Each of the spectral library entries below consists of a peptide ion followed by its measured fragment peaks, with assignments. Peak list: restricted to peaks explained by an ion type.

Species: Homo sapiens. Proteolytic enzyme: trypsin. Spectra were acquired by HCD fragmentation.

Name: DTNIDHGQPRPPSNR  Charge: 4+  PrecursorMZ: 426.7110
[175.119,109] = y1+
[189.087,584] = a2+
[199.072,140] = b2-H2O+
[217.082,177] = b2+
[253.093,138] = internal DH
[382.536,523] = y10+++
[412.231,641] = y7++
[420.878,378] = y11+++
[458.572,275] = y12+++
[476.260,98] = y8++
[496.587,459] = y13+++
[504.770,967] = y9++
[564.789,86] = y10-NH3++
[570.299,363] = y5+
[573.301,1000] = y10++
[630.813,792] = y11++
[687.357,75] = y12++
[806.429,109] = y7-NH3+
Certainty: 99%

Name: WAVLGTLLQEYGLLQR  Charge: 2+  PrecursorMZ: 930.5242
[159.092,139] = imm W
[175.119,52] = y1+
[230.129,186] = a2+
[258.124,682] = b2+
[303.178,54] = y2+
[357.192,469] = b3+
[416.261,155] = y3+
[586.367,270] = y5+
[723.421,100] = b7-H2O+
[749.434,275] = y6+
[878.472,335] = y7+
[989.516,109] = y8-NH3+
[1006.537,705] = y8+
[1119.618,836] = y9+
[1232.700,350] = y10+
[1333.750,281] = y11+
[1390.774,1000] = y12+
[1503.857,483] = y13+
[1602.935,154] = y14+
Certainty: 99%

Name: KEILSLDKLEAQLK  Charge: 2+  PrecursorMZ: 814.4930
[129.103,163] = y1-H2O+
[240.136,332] = b2-H2O+
[258.148,156] = b2+
[260.199,362] = y2+
[353.221,103] = b3-H2O+
[371.230,421] = b3+
[459.294,164] = y4+
[484.319,351] = b4+
[571.355,190] = b5+
[588.340,157] = y5+
[629.386,146] = y11++
[685.923,462] = y12++
[701.420,181] = y6+
[741.438,594] = b13++
[750.447,479] = y13++
[799.460,421] = b7+
[805.483,354] = prec-H2O++
[805.978,442] = prec-NH3++
[829.522,458] = y7+
[944.543,543] = y8+
[1057.633,190] = y9+
[1144.662,1000] = y10+
[1257.756,562] = y11+
[1370.855,128] = y12+
Certainty: 99%